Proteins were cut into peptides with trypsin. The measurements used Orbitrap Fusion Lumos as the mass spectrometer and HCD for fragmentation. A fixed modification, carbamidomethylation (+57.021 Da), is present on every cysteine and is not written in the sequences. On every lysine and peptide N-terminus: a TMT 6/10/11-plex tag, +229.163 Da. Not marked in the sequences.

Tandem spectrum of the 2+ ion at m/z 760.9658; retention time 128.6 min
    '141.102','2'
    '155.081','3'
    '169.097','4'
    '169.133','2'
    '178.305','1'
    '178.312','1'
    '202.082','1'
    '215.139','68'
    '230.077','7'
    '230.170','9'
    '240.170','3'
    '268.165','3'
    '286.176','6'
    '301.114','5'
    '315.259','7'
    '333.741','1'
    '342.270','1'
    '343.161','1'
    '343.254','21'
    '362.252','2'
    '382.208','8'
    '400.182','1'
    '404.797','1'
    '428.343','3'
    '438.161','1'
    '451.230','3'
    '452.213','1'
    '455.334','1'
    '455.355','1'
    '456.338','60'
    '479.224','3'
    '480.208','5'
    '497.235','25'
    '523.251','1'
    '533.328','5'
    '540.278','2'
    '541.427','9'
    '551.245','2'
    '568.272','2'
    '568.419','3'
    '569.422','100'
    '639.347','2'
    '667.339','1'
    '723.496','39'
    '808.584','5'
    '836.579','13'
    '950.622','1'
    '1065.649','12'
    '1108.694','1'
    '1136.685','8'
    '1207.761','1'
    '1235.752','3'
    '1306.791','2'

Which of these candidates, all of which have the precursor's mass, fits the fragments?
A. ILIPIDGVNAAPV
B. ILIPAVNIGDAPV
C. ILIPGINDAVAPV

Answer: C, ILIPGINDAVAPV. Matching the b and y ions to the spectrum gives 7 for A, 9 for B and 12 for C.

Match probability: 99%
Marked peaks: 141.10 = internal AP-CO | 155.08 = internal PG | 169.10 = internal AP | 202.08 = internal ND-CO | 215.14 = y2 | 230.08 = internal ND | 230.17 = intact tag | 268.17 = y3-H2O | 286.18 = y3 | 301.11 = internal NDA | 315.26 = a1 | 343.16 = internal IND | 343.25 = b1 | 382.21 = internal PGIN | 400.18 = internal GIND | 428.34 = a2 | 456.34 = b2 | 497.24 = internal PGIND | 541.43 = a3 | 568.27 = internal PGINDA | 569.42 = b3 | 667.34 = y7-H2O | 723.50 = b5 | 808.58 = a6 | 836.58 = b6 | 950.62 = b7 | 1065.65 = b8 | 1108.69 = a9 | 1136.69 = b9 | 1207.76 = a10 | 1235.75 = b10 | 1306.79 = b11